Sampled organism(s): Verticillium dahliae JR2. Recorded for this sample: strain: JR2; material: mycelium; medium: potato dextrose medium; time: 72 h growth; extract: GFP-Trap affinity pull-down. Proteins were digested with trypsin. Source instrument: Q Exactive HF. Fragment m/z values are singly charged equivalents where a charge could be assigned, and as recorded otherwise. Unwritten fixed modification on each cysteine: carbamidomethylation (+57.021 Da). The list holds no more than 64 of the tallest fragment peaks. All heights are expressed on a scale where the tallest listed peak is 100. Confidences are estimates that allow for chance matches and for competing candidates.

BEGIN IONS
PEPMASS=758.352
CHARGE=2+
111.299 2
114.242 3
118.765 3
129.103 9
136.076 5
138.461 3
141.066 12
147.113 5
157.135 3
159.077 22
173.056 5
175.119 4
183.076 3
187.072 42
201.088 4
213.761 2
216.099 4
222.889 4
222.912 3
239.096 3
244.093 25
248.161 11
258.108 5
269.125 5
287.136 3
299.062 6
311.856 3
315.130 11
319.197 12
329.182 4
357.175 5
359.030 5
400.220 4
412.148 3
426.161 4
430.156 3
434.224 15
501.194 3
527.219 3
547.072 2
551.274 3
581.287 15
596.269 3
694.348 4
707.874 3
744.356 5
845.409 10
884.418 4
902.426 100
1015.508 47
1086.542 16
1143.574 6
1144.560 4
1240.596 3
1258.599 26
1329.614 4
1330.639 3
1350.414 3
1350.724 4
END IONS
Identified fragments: y1 +K = 147.113, y2 +T = 248.161, y3 +A = 319.197, y4 +D = 434.224, y5 +F = 581.287, y6 +Y = 744.356, y7 +T = 845.409, y8 +G = 902.426, y9 +I = 1015.508, y10 +A = 1086.542, y11 +G = 1143.574, y12 +N[Deamidated] = 1258.599, b2 +GE = 187.072, b3 +A = 258.108, b5 +N[Deamidated]G = 430.156, b6 +A = 501.194, y1-H2O = 129.103, y8-H2O = 884.418, y12-H2O = 1240.596, b5-H2O = 412.148, b7-H2O = 596.269, a2 = 159.077, int N[Deamidated]G = 173.056, int EA-H2O = 183.076, int EA = 201.088, int AN[Deamidated]G = 244.093, int AN[Deamidated]GA = 315.130, int N[Deamidated]GAI = 357.175, Imm-Y = 136.076
Shortlist:
1. GEAN[Deamidated]GAIGTYFDATK (99%)
Mods: deamidation on N4
Calculated mass: 1514.6889 Da
Bonds covered: 13 of 14